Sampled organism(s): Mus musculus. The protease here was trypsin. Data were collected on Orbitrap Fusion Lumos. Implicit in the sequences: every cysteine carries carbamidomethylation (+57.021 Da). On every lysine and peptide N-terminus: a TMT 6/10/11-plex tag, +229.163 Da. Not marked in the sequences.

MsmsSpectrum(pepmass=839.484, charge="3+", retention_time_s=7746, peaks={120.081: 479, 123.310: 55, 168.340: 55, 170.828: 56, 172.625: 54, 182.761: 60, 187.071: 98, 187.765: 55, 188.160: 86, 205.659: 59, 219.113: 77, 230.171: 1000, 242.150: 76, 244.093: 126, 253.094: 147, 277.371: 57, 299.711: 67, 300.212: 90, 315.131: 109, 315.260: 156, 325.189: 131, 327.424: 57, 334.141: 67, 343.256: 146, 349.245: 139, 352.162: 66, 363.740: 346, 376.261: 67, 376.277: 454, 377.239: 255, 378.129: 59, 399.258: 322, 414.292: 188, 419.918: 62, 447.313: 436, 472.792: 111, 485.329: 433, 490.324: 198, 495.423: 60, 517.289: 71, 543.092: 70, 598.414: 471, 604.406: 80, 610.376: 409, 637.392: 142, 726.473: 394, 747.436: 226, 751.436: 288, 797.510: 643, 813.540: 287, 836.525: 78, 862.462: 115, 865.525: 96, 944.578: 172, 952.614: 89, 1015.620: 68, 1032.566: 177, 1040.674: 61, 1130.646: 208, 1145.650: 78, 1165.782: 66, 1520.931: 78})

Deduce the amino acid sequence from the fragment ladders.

From precursor m/z 839.484 and charge 3+, the neutral mass comes to 2515.430 Da.

y-ion ladder, read starting at the C-terminus, from H2O plus a proton (19.018):
y1 376.277: +357.259 = K(+229.16)
y2 447.313: +71.036 = A
y3 610.376: +163.063 = Y
y4 747.436: +137.060 = H
y5 862.462: +115.026 = D
y7 1032.566: +170.104 = maybe A + V, or G + L/I; order not shown
y8 1145.650: +113.084 = L/I
What remains between the final y ion and the whole peptide (MH+)? 1370.79 = residues not identified by this step

From a start of one proton (1.007), the b ions read from the N-terminal end:
b1 343.256: +342.249 = L/I with the terminal +229.16
b2 414.292: +71.036 = A
b3 485.329: +71.037 = A
b4 598.414: +113.085 = L/I
b5 726.473: +128.059 = Q
b6 797.510: +71.037 = A
b7 944.578: +147.068 = F
b8 1015.620: +71.042 = A
b9 1130.646: +115.026 = D

The complement of y 1145.650 lies 241.15 from b 1130.646: maybe L/I + Q; order not shown

These steps get as far as LAALQAFAD[gap 241.15]L[gap 170.104]DHYAK, leaving the gaps open. Any L could be I.

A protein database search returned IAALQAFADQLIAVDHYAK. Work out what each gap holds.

241.15 = QL (calculated 241.143)
170.104 = AV (calculated 170.106)
Its calculated mass is 2515.420 Da, and the precursor gives 2515.430.

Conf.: 99%
Assigned peaks:
- Imm-F, 120.081
- internal AD, 187.071
- internal AF, 219.113
- tag ion, 230.171
- internal LQ, 242.150
- internal DQ, 244.093
- internal DH, 253.094
- internal ADQ, 315.131
- a1, 315.260
- internal FAD, 334.141
- b1, 343.256
- internal VDH, 352.162
- y1, 376.277
- b2, 414.292
- y2, 447.313
- b3, 485.329
- b4, 598.414
- y3, 610.376
- b5, 726.473
- y4, 747.436
- b6, 797.510
- y5, 862.462
- b7, 944.578
- b8, 1015.620
- y7, 1032.566
- b9, 1130.646
- y8, 1145.650